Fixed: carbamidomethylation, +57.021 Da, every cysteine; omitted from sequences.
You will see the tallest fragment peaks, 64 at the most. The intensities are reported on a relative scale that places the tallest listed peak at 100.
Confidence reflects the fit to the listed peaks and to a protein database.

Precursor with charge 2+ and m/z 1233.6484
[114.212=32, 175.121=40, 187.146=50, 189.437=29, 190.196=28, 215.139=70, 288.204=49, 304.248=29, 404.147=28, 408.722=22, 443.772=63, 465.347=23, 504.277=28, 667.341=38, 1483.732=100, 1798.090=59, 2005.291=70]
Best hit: TILSNVNQLASDTESLIYSELR (very likely)
Mods: none
Mass error: +7.0 ppm
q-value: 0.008
Protein match: Methyl-accepting chemotaxis protein (FUT82_12410, A0AAE6IUZ8)
Observed mass: 2465.282 Da
Order not shown by the fragments: T1-I2, L3-L9, A10-I17, S19-E20
Fragment annotation:
[114.212=32 [none], 175.121=40 [y(1)], 187.146=50 [a(2)], 189.437=29 [none], 190.196=28 [none], 215.139=70 [b(2)], 288.204=49 [y(2)], 304.248=29 [none], 404.147=28 [none], 408.722=22 [none], 443.772=63 [none], 465.347=23 [none], 504.277=28 [y(4)], 667.341=38 [y(5)], 1483.732=100 [y(13)], 1798.090=59 [none], 2005.291=70 [none]]

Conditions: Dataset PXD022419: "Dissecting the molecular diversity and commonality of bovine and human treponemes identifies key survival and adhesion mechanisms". The sample: material: cell pellet. The proteins had been digested by trypsin. For these measurements the instrument was Q Exactive.